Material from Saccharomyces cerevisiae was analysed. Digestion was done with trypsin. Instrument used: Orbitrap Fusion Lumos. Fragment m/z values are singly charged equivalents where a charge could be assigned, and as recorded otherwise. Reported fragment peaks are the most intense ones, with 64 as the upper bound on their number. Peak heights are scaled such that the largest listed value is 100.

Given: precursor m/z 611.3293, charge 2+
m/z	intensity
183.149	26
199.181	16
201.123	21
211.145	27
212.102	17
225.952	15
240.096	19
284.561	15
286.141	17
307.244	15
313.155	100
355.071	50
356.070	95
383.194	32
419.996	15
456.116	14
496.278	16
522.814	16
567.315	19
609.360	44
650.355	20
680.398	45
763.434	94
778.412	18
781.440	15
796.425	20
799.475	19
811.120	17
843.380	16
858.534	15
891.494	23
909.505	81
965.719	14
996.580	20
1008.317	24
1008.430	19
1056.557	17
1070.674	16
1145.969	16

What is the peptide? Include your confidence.
1) LPIGDLATQFF: 0.99

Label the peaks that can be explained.
313.16 -> y2 | 211.15 -> b2 | 496.28 -> b5 | 609.36 -> b6 | 680.40 -> b7 | 781.44 -> b8 | 909.51 -> b9 | 763.43 -> b8-18 | 891.49 -> b9-18 | 183.15 -> a2 | 286.14 -> internal-IGD | 383.19 -> internal-PIGD | 567.32 -> internal-PIGDLA

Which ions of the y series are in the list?
y2.